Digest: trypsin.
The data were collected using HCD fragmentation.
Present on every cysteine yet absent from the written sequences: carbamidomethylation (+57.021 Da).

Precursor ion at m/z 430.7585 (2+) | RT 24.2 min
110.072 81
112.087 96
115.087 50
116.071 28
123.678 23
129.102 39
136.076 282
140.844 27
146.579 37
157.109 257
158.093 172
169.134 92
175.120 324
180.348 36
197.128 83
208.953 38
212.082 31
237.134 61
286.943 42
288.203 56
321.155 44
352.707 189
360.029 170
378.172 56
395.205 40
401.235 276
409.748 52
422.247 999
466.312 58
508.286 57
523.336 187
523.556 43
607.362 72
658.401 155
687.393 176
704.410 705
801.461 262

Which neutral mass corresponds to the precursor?
Applying (m/z − 1.00728) × 2 yields 859.502 Da.

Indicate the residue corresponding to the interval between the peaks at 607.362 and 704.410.
The distance between the peaks is 97.048, which fits the residue mass of proline (P), 97.053.

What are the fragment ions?
ion	m/z
imm. R-NH3	112.09
imm. Y	136.08
y1-H2O	157.11
y1-NH3	158.09
int(PV-CO)	169.13
y1	175.12
int(PV)	197.13
b2-NH3	237.13
y2-NH3	321.16
y6²⁺	352.71
y3-NH3	378.17
y3	395.21
precursor-NH3²⁺	422.25
b4	466.31
y4	508.29
b5	523.34
y5	607.36
y6-NH3	687.39
y6	704.41

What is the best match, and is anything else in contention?
RPVLGYR
Confidence: 0.99
Close rivals: none

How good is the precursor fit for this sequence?
From the calculated m/z, 430.7587, an error of -0.4 ppm follows.

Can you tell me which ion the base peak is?
Peak at m/z 422.247, assigned precursor-NH3²⁺: the whole peptide after loss of ammonia.

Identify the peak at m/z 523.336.
The peak at m/z 523.336 is the ion b5, which here means the first 5 residues (RPVLG), charge 1+.